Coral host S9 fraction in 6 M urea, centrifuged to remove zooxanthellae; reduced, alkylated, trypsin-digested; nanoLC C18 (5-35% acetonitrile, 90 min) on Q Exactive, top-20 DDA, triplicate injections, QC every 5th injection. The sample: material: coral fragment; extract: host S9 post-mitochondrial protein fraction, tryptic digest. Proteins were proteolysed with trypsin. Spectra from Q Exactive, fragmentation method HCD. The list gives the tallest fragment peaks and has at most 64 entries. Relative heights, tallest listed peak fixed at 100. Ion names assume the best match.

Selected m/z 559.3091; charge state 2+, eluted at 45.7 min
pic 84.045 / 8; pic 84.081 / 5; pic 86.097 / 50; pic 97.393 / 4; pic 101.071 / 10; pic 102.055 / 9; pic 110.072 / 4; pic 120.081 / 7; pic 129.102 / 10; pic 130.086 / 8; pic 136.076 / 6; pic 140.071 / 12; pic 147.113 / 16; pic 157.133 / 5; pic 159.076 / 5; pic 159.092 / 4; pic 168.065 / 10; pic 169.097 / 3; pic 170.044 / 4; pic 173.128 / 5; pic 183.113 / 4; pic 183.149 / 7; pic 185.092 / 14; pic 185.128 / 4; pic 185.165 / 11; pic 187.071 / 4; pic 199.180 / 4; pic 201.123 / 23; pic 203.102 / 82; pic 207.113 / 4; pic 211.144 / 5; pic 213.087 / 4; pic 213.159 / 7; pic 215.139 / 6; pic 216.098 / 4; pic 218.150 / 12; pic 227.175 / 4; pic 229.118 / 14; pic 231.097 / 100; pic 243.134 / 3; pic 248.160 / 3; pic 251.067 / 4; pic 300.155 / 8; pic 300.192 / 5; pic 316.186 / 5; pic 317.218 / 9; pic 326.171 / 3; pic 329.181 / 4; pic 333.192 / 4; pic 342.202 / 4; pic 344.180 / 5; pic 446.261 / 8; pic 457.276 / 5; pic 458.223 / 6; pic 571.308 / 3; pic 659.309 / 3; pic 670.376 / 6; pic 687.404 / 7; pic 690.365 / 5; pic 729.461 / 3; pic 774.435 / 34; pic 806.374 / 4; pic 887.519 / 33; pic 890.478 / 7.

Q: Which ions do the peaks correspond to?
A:
  147.113 y1 +K
  218.150 y2 +A
  317.218 y3 +V
  446.261 y4 +E
  687.404 y6 +QL
  774.435 y7 +S
  887.519 y8 +L
  231.097 b2 +TE
  344.180 b3 +L
  129.102 y1-H2O
  130.086 y1-NH3
  201.123 y2-NH3
  300.192 y3-NH3
  670.376 y6-NH3
  213.087 b2-H2O
  326.171 b3-H2O
  203.102 a2
  316.186 a3
  215.139 EL-CO internal
  216.098 SQ internal
  229.118 EV internal
  243.134 EL internal
  300.155 EVA internal
  329.181 LSQ internal
  342.202 LEV internal
  458.223 ELSQ internal
  84.045 immonium E-H2O
  84.081 immonium K-NH3
  86.097 immonium L/I
  101.071 immonium Q
  102.055 immonium E

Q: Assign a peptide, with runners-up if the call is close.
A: TELSQLEVAK
Probability correct: 0.99

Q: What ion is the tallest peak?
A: m/z 231.097 is assigned as b2, that is, the first 2 residues (TE), charge 1+.

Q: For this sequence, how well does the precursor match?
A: The calculated value is m/z 559.3086, and the resulting error is +0.9 ppm.

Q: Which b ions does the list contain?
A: b2 and b3.

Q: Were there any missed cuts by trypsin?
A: Missed sites: 0.